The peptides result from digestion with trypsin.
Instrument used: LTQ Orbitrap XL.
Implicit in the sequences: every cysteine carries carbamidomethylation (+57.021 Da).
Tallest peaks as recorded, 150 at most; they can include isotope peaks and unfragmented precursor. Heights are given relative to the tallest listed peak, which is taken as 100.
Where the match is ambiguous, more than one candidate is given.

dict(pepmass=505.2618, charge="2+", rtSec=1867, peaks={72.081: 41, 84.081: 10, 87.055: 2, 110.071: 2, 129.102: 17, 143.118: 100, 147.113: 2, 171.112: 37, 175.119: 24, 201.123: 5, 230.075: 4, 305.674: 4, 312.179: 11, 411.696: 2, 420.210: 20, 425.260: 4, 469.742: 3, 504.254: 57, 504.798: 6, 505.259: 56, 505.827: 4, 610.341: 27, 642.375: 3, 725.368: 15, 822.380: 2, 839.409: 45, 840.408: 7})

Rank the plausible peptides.
AVNDGQIHR
Probability correct: 99%

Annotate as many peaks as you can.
{"175.119": "y1", "312.179": "y2", "425.260": "y3", "610.341": "y5", "305.674": "y5++", "725.368": "y6", "839.409": "y7", "420.210": "y7++", "469.742": "y8++", "171.112": "b2", "822.380": "y7-NH3", "411.696": "y7-NH3++", "143.118": "a2", "505.259": "parent++", "230.075": "internal ND", "72.081": "imm(V)", "87.055": "imm(N)", "110.071": "imm(H)", "840.408": "y7 M+1"}

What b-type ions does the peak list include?
b2.

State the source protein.
Response regulator (PP_2942, Q88IQ7), residues 102 to 110.